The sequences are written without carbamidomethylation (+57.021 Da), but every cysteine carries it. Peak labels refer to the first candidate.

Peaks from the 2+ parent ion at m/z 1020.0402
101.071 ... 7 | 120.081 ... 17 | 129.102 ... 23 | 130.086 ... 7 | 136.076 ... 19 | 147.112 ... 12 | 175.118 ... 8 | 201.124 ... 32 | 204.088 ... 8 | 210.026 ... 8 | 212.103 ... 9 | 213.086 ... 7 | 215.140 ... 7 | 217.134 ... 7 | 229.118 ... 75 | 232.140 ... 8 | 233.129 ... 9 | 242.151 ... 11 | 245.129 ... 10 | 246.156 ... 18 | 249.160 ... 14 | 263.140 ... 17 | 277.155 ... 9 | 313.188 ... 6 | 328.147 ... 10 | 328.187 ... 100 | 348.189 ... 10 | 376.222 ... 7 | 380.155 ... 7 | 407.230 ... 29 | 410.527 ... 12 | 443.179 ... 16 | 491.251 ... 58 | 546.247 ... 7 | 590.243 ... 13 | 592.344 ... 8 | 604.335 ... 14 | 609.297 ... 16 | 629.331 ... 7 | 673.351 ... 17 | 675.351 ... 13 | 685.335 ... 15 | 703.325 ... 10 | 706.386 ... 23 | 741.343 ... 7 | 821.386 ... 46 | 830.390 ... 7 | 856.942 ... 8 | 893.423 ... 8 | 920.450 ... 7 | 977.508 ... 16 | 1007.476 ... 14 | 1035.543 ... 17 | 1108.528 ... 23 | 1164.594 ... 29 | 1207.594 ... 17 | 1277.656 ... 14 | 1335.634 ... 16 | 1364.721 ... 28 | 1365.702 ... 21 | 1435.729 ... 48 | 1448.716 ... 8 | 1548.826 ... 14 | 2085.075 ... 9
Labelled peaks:
ion	m/z
y1	147.112
y3	407.230
y5	592.344
y6	706.386
y9	1035.543
y10	1164.594
y11	1277.656
y12	1364.721
y13	1435.729
y14	1548.826
b2	229.118
b3	328.187
b4	491.251
b5	604.335
y1-H2O	129.102
y1-NH3	130.086
b16-NH3^2	856.942
a2	201.124
internal-TL	215.140
internal-YI-CO	249.160
internal-VY	263.140
internal-YI	277.155
internal-YIA	348.189
internal-IVY	376.222
Imm-Y	136.076
Sequence: DIVYIASLETLDNGKPYK 0.99
Chemical formula: C93H147N21O30
Calculated mass: 2038.0623 Da
Error: +1.8 ppm
Bonds covered: 12 of 17
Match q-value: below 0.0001
Stretches of unproven order: D1-I2, T10-D12, G14-K15, P16-Y17

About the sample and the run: The sample comes from Dreissena rostriformis bugensis. Sample conditions: material: digestive gland. Digestion was done with trypsin. These spectra were measured on Q Exactive HF-X.